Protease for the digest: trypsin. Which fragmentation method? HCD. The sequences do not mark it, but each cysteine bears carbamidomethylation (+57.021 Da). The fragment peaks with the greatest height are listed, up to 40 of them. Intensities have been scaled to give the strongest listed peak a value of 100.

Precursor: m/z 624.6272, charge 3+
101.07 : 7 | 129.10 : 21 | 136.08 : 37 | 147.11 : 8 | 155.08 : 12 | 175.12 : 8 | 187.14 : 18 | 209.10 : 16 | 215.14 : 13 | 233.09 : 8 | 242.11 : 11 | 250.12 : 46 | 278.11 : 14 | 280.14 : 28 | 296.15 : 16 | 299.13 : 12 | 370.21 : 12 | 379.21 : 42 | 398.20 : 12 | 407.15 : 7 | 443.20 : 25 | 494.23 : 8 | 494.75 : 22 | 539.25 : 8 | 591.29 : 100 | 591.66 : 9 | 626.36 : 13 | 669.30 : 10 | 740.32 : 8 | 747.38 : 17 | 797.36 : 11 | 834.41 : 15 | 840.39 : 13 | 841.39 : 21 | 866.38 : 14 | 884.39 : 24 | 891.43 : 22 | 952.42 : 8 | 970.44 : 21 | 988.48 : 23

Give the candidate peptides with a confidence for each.
AHAYPEAGSPGSGVPDFGR - 0.99

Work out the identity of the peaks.
y1 +R (175.12) | y3 +FG (379.21) | y4 +D (494.23) | y5 +P (591.29) | y5++ (296.15) | y7 +GV (747.38) | y8 +S (834.41) | y9 +G (891.43) | y10 +P (988.48) | y10++ (494.75) | b2 +AH (209.10) | b3 +A (280.14) | b4 +Y (443.20) | b6 +PE (669.30) | b8 +AG (797.36) | b9 +S (884.39) | b9-H2O (866.38) | internal-PG (155.08) | internal-GSP (242.11) | internal-GSPG (299.13) | internal-PGSGV (398.20) | internal-PEAGSP (539.25) | Y immonium (136.08)

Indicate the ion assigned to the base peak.
The ion y5 gives the peak at m/z 591.29; it corresponds to the last 5 residues (PDFGR), charge 1+.